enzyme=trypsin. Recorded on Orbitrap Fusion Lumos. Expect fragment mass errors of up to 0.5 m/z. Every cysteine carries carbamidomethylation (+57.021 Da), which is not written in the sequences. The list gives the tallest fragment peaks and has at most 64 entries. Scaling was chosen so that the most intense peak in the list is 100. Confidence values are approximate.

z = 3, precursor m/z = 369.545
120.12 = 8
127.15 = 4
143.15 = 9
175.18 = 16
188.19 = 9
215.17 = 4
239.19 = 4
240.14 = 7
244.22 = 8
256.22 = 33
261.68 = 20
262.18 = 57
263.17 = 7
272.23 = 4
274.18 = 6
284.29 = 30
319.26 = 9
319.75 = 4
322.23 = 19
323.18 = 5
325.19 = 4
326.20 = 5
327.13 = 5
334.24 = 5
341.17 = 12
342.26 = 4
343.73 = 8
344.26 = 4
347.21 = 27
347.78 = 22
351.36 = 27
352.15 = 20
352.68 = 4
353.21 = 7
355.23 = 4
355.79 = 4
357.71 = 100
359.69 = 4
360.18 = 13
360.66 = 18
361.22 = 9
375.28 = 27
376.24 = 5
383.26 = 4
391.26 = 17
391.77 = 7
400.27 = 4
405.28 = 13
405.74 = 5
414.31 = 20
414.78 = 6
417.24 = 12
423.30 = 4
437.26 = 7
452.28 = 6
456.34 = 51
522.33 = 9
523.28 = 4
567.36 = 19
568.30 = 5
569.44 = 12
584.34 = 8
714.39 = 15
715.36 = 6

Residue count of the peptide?
Residues: 9.

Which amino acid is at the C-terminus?
Arginine, symbol R.

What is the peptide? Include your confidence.
  EKLVDFLSR [firm, 99%]

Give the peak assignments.
120.12: immonium F
175.18: y1
188.19: y3²⁺
240.14: b2-H2O
261.68: y4²⁺
262.18: y2
284.29: b5-H2O²⁺
319.26: y5²⁺
357.71: b6-H2O²⁺
375.28: y3
376.24: y3 13C
414.31: b7-H2O²⁺
423.30: b7²⁺
452.28: b4-H2O
522.33: y4
523.28: y4 13C
567.36: b5-H2O
714.39: b6-H2O

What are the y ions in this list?
y1, y2, y3, y4 and y5.

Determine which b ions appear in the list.
b7.

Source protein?
Collagen alpha-3(VI) chain (COL6A3, P12111), residues 2696 to 2704.